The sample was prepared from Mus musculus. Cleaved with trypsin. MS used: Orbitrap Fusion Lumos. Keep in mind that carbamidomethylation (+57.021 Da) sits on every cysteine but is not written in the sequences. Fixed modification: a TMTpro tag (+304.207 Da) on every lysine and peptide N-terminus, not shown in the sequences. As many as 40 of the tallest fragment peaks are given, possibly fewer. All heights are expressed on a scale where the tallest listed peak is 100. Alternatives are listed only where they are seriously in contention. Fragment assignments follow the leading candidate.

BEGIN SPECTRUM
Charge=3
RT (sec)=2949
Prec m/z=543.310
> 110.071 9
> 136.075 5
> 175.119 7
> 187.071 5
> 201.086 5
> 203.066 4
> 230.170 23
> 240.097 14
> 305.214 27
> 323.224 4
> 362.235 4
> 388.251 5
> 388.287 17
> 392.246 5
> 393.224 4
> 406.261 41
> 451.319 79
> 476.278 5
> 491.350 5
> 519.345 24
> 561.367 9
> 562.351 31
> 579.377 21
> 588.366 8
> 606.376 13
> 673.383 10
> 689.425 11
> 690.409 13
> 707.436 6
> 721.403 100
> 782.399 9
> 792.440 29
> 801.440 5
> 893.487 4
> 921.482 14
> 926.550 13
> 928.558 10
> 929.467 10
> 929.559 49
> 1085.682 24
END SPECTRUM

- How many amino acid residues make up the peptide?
  The peptide has 9 residues.

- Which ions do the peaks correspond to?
  451.319 is y1 +K; 579.377 is y2 +Q; 707.436 is y3 +Q; 406.261 is b1 +T; 519.345 is b2 +I; 606.376 is b3 +S; 721.403 is b4 +D; 792.440 is b5 +A; 921.482 is b6 +E; 561.367 is y2-18; 562.351 is y2-17; 689.425 is y3-18; 690.409 is y3-17; 588.366 is b3-18; 491.350 is a2; 893.487 is a6; 187.071 is int(DA); 201.086 is int(AE); 203.066 is int(SD); 305.214 is whole tag

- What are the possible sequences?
  TISDAEQQK [0.99]